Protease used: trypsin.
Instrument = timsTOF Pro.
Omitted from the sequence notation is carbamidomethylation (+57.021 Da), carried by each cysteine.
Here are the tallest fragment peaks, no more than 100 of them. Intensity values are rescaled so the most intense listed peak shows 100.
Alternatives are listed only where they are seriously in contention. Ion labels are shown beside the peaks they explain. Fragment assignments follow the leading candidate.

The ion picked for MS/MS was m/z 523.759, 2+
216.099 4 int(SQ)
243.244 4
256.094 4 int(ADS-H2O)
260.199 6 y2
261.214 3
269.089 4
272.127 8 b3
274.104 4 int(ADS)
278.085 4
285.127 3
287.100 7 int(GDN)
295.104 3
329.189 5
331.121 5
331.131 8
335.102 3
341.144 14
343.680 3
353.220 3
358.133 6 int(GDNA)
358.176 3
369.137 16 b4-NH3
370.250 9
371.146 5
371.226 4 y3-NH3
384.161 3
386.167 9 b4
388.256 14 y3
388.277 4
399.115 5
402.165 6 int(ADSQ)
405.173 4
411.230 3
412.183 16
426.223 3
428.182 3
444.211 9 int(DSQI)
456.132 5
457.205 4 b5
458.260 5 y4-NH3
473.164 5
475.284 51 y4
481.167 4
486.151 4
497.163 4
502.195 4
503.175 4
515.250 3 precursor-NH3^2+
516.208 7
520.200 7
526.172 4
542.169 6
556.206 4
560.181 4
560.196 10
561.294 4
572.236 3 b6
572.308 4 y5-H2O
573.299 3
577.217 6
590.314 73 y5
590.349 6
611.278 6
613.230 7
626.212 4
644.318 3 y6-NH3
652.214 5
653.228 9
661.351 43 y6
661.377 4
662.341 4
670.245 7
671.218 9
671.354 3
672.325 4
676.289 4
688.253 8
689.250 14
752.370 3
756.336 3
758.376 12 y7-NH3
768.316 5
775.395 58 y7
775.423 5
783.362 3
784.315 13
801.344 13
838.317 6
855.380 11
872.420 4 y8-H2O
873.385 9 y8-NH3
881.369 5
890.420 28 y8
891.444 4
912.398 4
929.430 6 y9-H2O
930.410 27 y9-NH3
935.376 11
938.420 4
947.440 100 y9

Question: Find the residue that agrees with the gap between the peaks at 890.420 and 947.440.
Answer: The gap comes to 57.020. The residue that fits is glycine (G), residue mass 57.021.

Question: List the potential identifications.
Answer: VGDNADSQIK (prob. 99%)

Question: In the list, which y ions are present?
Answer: y2, y3, y4, y5, y6, y7, y8 and y9.

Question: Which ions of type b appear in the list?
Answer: b3, b4, b5 and b6.

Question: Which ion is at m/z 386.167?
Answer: m/z 386.167 is b4: the first 4 residues (VGDN), charge 1+.